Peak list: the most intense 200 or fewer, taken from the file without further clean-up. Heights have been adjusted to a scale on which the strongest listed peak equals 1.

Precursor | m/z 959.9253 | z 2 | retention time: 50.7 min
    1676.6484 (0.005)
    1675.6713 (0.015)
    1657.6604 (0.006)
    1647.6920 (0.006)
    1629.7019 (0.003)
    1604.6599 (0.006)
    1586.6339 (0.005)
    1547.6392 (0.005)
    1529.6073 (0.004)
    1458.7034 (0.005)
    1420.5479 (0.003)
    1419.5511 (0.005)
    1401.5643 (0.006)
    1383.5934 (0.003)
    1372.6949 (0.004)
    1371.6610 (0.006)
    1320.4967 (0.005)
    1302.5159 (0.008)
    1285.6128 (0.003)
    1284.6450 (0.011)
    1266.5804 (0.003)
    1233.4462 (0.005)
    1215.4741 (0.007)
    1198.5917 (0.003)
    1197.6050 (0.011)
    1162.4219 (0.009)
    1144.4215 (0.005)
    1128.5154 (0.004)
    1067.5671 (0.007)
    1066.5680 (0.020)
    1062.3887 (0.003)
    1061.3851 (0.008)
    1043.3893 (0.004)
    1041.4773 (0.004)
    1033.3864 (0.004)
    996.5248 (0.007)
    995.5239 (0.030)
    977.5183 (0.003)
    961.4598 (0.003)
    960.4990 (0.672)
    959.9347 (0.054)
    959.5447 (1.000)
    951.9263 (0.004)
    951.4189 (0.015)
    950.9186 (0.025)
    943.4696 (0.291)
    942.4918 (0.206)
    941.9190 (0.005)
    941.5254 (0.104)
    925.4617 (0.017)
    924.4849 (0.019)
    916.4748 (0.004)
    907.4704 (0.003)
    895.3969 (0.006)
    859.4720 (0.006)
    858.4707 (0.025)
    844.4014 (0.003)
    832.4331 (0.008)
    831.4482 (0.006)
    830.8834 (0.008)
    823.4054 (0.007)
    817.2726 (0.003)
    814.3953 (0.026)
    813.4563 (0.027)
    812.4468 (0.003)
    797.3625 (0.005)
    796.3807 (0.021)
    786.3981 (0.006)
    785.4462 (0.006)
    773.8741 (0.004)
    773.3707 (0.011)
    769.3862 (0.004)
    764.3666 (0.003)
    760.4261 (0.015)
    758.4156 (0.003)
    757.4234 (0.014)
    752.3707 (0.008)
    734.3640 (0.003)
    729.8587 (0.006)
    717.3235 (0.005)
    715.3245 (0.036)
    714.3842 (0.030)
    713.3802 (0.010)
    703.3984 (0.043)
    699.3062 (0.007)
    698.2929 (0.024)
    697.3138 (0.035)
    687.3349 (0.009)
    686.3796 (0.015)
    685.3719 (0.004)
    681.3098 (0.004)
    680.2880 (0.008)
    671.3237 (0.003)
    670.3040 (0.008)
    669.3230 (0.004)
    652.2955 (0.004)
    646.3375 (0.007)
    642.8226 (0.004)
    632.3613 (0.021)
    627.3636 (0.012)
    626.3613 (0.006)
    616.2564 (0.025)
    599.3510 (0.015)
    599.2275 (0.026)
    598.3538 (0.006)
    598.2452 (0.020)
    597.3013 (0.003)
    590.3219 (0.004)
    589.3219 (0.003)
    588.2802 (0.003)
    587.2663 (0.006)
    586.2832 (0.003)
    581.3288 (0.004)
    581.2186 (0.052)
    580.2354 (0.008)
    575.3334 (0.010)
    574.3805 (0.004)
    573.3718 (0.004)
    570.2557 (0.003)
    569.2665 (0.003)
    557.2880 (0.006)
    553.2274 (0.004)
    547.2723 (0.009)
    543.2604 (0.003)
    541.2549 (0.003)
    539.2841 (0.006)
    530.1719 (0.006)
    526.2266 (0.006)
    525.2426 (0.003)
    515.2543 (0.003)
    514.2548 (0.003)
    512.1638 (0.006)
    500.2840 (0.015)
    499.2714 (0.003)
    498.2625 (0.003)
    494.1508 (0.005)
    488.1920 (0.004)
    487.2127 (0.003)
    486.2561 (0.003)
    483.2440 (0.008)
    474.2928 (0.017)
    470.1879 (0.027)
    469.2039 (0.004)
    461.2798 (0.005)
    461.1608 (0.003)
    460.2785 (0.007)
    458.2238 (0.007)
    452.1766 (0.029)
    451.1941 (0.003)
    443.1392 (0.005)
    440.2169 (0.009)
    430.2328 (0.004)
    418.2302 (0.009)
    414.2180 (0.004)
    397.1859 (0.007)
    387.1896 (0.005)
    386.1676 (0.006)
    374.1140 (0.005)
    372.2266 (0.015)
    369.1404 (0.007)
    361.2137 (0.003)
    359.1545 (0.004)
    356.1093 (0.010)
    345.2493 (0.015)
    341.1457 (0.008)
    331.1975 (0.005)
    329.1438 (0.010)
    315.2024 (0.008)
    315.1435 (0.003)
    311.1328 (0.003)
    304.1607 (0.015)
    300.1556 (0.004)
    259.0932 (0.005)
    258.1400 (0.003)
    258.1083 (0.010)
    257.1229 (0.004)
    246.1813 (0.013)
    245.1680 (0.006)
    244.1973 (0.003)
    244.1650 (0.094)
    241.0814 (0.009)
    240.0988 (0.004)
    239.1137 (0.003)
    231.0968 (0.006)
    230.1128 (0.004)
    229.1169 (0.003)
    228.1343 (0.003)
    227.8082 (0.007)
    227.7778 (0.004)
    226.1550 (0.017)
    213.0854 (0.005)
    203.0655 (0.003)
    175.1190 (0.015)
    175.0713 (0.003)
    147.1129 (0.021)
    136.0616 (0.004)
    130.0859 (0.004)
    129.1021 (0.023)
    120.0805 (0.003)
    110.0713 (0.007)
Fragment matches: imm H (110.07), y(1)-H2O (129.10), y(1)-NH3 (130.09), y(1) (147.11), y(2)-H2O (226.16), a(2) (231.10), b(2)-H2O (241.08), y(2) (244.17), y(2) 13C (245.17), internal QGA (257.12), b(2) (259.09), y(3) (315.20), b(3)-H2O (356.11), y(4) (372.23), b(3) (374.11), internal HTAS (397.19), b(4)-H2O (443.14), b(4) (461.16), y(10)++ (498.26), y(5) (500.28), b(5)-H2O (530.17), y(6) (599.35), y(13)++ (642.82), y(7) (686.38), y(15)++ (729.86), y(8) (757.42), y(16)-H2O++ (764.37), y(16)++ (773.37), y(16)++ 13C (773.87), y(17)++ (830.88), y(9) (858.47), y(9) 13C (859.47), y(18)++ (895.40), precursor-H2O++ (950.92), precursor-H2O++ 13C (951.42), precursor-H2O++ 13C2 (951.93), y(10)-H2O (977.52), y(10) (995.52), y(10) 13C (996.52), a(10) (1033.39), b(10)-H2O (1043.39), b(10) (1061.39), b(10) 13C (1062.39), y(11) (1066.57), y(11) 13C (1067.57), b(11)-H2O (1144.42), b(11) (1162.42), y(12) (1197.61), b(12)-H2O (1215.47), b(12) (1233.45), y(13) (1284.65), b(13)-H2O (1302.52), b(13) (1320.50), y(14) (1371.66), b(14)-H2O (1401.56), b(14) (1419.55), b(14) 13C (1420.55), y(15) (1458.70), b(15)-H2O (1529.61), b(15) (1547.64), b(16)-H2O (1586.63), b(16) (1604.66), a(17) (1647.69), b(17)-H2O (1657.66), b(17) (1675.67)
Proposed sequence: EEDSSSSMAHTASVQGAPK, 99%
Chemical formula: C76H123N23O33S; Calculated monoisotopic mass: 1917.8374 Da; Precursor mass error: -0.7 ppm; Bonds covered: 18 of 18; Protein's organism: Mus musculus; Stretches of unproven order: none

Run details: Sample from Mus musculus. FASP digestion (TCEP reduction, iodoacetamide alkylation, trypsin/LysC), C18 StageTip desalting; nanoLC on 50 cm C18 column, 150 min gradient, Orbitrap Exploris 480, data-dependent HCD acquisition, label-free quantification. Protease for the digest: trypsin. How were the spectra acquired? On Orbitrap Exploris 480, using HCD.